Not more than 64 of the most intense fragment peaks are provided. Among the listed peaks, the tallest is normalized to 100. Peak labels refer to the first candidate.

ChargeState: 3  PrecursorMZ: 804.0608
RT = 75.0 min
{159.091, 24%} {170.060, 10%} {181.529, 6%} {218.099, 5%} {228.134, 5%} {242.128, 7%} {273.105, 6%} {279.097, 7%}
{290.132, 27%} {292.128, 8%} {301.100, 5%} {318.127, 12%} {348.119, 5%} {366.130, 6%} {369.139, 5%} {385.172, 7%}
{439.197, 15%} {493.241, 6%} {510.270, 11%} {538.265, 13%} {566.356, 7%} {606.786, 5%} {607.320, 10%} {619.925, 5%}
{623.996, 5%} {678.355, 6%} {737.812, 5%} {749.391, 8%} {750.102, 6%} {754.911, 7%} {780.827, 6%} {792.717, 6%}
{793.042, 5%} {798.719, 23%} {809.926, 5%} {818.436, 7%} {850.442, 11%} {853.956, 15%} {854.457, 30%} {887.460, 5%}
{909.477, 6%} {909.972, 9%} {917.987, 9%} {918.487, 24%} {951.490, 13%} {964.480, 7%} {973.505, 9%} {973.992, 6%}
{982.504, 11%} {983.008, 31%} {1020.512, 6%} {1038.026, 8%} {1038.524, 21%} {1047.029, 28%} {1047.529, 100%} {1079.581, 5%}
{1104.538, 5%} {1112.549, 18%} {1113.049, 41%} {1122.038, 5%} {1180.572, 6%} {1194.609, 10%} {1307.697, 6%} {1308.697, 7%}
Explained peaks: 607.320 y5+, 678.355 y6+, 749.391 y7+, 850.442 y8+, 951.490 y9+, 1079.581 y10+, 1194.609 y11+, 1307.697 y12+, 818.436 y15++, 853.956 y16++, 917.987 y17++, 982.504 y18++, 1047.029 y19++, 1112.549 y20++, 318.127 b2+, 809.926 y15-NH3++, 909.477 y17-NH3++, 973.505 y18-H2O++, 973.992 y18-NH3++, 1038.026 y19-H2O++, 1038.524 y19-NH3++, 290.132 a2+, 159.091 immonium W, 909.972 y17-NH3++ 13C, 1113.049 y20++ 13C, 1308.697 y12+ 13C
Assignment: WMEEQAQSLIDKTTAAFQQGK
P(correct): 0.99
Alternative assignments: -
PTMs: none
Formula: C105H164N28O35S
Precursor error: -1.2 ppm
From protein: U1 small nuclear ribonucleoprotein C (SNRPC, P09234)
Protein positions: 41-61
Protein's organism: Homo sapiens
Precursor neutral mass: 2409.161 Da

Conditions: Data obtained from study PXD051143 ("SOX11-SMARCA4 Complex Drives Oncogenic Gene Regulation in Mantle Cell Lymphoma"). Taxonomy: Homo sapiens. Digestion of the proteins employed trypsin. Instrument = Orbitrap Fusion Lumos; fragmentation = HCD.